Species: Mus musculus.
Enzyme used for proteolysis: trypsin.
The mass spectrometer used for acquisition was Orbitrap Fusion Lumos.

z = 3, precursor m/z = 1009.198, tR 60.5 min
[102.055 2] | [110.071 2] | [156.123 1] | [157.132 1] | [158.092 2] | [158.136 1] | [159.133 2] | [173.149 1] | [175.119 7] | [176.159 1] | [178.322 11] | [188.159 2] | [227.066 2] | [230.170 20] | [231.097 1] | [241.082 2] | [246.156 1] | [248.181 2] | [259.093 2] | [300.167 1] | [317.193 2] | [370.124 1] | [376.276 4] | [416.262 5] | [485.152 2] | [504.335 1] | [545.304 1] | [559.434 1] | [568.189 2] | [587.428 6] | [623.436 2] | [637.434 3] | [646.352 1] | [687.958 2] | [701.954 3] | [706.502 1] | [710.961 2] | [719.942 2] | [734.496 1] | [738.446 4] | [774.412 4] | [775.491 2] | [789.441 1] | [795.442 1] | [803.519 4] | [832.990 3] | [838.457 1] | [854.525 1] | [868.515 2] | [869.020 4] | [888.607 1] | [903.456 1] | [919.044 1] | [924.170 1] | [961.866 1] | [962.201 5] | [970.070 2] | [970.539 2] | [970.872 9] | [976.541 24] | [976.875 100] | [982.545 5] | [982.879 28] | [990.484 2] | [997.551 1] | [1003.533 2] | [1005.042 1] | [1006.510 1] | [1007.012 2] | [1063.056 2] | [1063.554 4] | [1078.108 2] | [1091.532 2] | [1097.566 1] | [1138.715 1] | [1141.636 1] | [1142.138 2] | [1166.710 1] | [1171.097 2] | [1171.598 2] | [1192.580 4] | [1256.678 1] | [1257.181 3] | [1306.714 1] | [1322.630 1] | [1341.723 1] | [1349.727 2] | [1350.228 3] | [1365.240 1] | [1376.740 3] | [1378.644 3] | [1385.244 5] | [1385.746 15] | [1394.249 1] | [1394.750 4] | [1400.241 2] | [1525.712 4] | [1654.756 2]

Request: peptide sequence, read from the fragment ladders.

The precursor at m/z 1009.198 with charge 3+ has a neutral mass of 3024.572 Da.

From the C-terminus, the y series, with water plus one proton (19.018) as its origin:
y1 175.119: +156.101 = R
y2 246.156: +71.037 = A
y3 317.193: +71.037 = A
y4 416.262: +99.069 = V
y5 545.304: +129.042 = E
y6 646.352: +101.048 = T
y7 774.412: +128.060 = Q
y8 903.456: +129.044 = E
y9 990.484: +87.028 = S
y10 1091.532: +101.048 = T
y11 1192.580: +101.048 = T
y ion 1378.644: +186.064 = maybe W, or A + D, or E + G; order not shown
y ion 1525.712: +147.068 = F
y ion 1654.756: +129.044 = E
What remains between the final y ion and the whole peptide (MH+)? 1370.82 = an unassigned stretch

b ladder from the N-terminus, baseline proton = 1.007:
b1 587.428: +586.421 = K(+229.16) with the terminal +229.16
b2 734.496: +147.068 = F

b 734.496 plus y 1654.756 differs from the neutral mass plus two protons by 637.33 = an unassigned stretch

Sequence with mass gaps: [+229.1629]-K[+229.1629]F<gap 637.33>EF<gap 186.064>TTSEQTEVAAR.

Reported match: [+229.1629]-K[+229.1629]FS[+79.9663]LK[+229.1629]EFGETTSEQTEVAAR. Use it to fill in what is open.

S[+79.9663]LK[+229.1629] accounts for the 637.33 gap (calc. 637.340).
GE accounts for the 186.064 gap (calc. 186.064).
The whole peptide comes to 3024.578 Da, against 3024.572 measured.

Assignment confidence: 99%
Assignments:
- immonium E, 102.055
- y1-NH3, 158.092
- y1, 175.119
- whole tag, 230.170
- y2, 246.156
- y3-NH3, 300.167
- y3, 317.193
- y4, 416.262
- y5, 545.304
- a1, 559.434
- b1, 587.428
- b5-H3PO4++, 637.434
- y6, 646.352
- b6-H3PO4++, 701.954
- a2, 706.502
- b2, 734.496
- y7, 774.412
- b7-H3PO4++, 775.491
- b3-H3PO4, 803.519
- b9-H3PO4++, 868.515
- b9-H3PO4++ 13C, 869.020
- y8, 903.456
- b10-H3PO4++, 919.044
- prec-H3PO4+++, 976.541
- y9, 990.484
- b4-NH3, 997.551
- prec-NH3+++, 1003.533
- y16++, 1006.510
- y16++ 13C, 1007.012
- y17++, 1063.056
- y17++ 13C, 1063.554
- y10, 1091.532
- y18-H3PO4++, 1097.566
- b14-H3PO4++, 1141.636
- b14-H3PO4++ 13C, 1142.138
- y19-H3PO4++, 1171.097
- y19-H3PO4++ 13C, 1171.598
- y11, 1192.580
- b16-H3PO4++, 1256.678
- b16-H3PO4++ 13C, 1257.181
- b18-H3PO4++, 1341.723
- y13, 1378.644
- y14, 1525.712
- y15, 1654.756